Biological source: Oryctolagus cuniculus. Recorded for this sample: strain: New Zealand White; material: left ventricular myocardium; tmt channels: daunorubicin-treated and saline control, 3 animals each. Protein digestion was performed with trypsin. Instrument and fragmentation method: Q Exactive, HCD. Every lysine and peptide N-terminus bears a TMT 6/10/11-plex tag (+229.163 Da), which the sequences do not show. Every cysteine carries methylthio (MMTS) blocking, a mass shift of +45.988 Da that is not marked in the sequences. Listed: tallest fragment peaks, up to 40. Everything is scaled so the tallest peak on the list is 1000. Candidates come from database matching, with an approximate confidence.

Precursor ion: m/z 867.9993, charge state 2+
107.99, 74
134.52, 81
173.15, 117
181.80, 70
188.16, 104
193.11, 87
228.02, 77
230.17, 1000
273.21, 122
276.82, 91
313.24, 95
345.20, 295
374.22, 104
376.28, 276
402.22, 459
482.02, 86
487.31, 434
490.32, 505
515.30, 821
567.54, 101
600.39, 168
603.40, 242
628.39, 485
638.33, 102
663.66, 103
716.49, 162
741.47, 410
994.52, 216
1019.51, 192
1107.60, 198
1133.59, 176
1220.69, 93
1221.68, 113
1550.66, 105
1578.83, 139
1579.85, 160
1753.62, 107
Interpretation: DGIILCELINK
Reliability: near certain
Modifications: only the fixed ones
Error: +0.9 ppm
Source protein: Calponin (CNN3, A0A5F9CHD6)
Protein positions: 240-250
Species: Oryctolagus cuniculus
Precursor neutral mass: 1733.984 Da
Order taken from the database: C6-E7
Interpreted peaks: y1+ = 376.28, y2+ = 490.32, y3+ = 603.40, y4+ = 716.49, y6+ = 994.52, y7+ = 1107.60, y8+ = 1220.69, b1+ = 345.20, b2+ = 402.22, b3+ = 515.30, b4+ = 628.39, b5+ = 741.47, b7+ = 1019.51, a2+ = 374.22, a3+ = 487.31, a4+ = 600.39, tag ion = 230.17